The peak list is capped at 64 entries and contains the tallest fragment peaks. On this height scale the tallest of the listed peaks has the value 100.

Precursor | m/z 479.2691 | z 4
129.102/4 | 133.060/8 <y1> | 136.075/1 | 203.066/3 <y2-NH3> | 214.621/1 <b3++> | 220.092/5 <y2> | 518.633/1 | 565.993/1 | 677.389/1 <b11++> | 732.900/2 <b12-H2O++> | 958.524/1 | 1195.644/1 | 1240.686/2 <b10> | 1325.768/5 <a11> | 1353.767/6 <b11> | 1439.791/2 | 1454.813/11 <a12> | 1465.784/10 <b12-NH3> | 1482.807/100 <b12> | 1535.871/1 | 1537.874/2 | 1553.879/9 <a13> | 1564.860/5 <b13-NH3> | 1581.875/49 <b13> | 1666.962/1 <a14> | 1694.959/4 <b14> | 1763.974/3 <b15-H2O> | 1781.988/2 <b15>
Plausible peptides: {"RRDKLERATNIEVLSN": 0.90}
Mods: none | Elemental formula: C79H140N28O27 | Monoisotopic mass: 1913.0443 Da | Precursor mass error: +1.6 ppm | Explained intensity: 94% | Backbone bonds with an ion: 7 of 15 | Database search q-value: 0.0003 | Protein: Cold shock domain-containing protein E1 (CSDE1, A0A3Q1ML77) | Position in protein: 370-385 | Species: Bos taurus

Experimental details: Sample source (organism): Bos taurus. Protease treatment was omitted before the peptides were measured.